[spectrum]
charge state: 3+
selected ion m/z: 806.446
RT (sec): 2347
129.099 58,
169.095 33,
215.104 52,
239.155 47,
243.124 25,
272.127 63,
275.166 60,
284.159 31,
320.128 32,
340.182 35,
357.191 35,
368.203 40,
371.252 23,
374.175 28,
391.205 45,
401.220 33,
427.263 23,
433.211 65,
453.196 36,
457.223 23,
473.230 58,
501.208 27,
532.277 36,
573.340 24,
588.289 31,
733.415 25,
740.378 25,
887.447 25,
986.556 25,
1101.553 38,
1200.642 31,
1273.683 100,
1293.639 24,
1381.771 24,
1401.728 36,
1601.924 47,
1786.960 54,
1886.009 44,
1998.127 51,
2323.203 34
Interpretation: VDGFLVGGASLKPEFVDIINAKQ
P(correct): 0.90
Lower-ranked matches: none found
Modified residues: none; Elemental formula: C111H177N27O33; Backbone bonds with an ion: 10 of 22; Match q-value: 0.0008; Protein's organism: Homo sapiens; Neutral mass: 2416.316 Da; Order not shown by the fragments: V1-D2, F4-L5, G7-A9, S10-L11, P13-V16, D17-I18, I19-A21, K22-Q23
Labelled peaks: 215.104 b2, 272.127 b3, 275.166 y2, 320.128 int DGF, 374.175 int PEF, 401.220 y7 2+, 427.263 int INAK, 433.211 int DGFL, 532.277 b5, 573.340 y5, 1273.683 y11, 1401.728 y12, 1601.924 y14, 1786.960 y17, 1886.009 y18

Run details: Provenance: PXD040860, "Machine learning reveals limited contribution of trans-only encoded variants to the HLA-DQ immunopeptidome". Organism: Homo sapiens. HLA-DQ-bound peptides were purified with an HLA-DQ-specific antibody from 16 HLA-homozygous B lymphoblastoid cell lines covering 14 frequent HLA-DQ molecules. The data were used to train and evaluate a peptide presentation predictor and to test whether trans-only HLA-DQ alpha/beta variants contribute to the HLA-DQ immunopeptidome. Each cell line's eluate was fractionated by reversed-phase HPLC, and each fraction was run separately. Experimental condition: run type: fraction series; strain: IHW09063; material: HLA-homozygous B lymphoblastoid cells; medium: RPMI with 15% fetal bovine serum and sodium pyruvate; extract: HLA-DQ-bound peptides (SPVL3 antibody affinity eluate); fraction: RP-HPLC fraction 25. Sample preparation did not include digestion with a protease. MS instrument: TripleTOF 5600.